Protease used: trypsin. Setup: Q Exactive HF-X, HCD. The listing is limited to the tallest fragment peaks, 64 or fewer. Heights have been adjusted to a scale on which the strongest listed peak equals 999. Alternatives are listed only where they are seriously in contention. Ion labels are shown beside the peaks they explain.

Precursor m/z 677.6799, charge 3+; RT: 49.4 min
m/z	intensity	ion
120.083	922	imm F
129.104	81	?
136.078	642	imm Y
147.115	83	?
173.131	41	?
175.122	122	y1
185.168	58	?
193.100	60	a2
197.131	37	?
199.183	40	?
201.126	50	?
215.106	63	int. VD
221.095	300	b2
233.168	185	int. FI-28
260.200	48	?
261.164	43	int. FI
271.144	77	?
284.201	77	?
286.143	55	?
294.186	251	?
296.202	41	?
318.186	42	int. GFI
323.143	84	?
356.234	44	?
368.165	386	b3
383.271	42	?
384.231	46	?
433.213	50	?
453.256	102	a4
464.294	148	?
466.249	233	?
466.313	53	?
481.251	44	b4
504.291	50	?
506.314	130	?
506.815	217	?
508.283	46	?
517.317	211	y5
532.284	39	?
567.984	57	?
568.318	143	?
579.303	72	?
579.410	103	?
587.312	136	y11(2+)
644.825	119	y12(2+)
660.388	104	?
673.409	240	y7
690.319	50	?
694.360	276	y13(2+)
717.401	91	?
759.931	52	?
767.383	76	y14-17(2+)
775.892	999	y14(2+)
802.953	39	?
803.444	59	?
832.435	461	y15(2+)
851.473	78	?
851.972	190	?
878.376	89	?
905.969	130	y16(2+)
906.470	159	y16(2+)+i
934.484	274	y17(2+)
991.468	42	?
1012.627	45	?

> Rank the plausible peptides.
YGFIYVDRDNDGVGTLAR (secure, 99%)

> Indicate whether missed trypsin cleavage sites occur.
1 missed, following R8.

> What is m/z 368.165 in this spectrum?
The signal at m/z 368.165 is annotated b3: the first 3 residues (YGF), charge 1+.